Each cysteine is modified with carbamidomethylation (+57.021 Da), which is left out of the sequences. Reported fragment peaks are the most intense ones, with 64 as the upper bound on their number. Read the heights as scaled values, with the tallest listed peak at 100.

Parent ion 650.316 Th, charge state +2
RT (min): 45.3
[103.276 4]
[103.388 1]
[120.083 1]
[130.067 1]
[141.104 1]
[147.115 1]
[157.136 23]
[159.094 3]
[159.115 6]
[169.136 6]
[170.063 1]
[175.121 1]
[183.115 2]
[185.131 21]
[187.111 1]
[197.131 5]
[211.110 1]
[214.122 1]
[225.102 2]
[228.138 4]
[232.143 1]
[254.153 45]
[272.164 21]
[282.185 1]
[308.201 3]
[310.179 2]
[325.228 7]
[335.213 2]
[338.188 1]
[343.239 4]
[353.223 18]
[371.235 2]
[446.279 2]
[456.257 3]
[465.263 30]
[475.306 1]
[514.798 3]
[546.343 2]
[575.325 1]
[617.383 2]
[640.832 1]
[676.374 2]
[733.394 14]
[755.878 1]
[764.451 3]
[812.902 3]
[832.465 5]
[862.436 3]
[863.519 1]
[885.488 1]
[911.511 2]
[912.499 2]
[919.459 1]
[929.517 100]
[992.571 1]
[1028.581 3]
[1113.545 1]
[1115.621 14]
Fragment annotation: 343.24 y3-H2O, 159.09 imm. W, 147.12 y1, 1113.55 y9
Possible sequences:
1) WDNCLSYTIK 60%

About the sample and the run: For digestion, trypsin was used. Spectra were acquired by HCD fragmentation; the instrument was Q Exactive HF-X.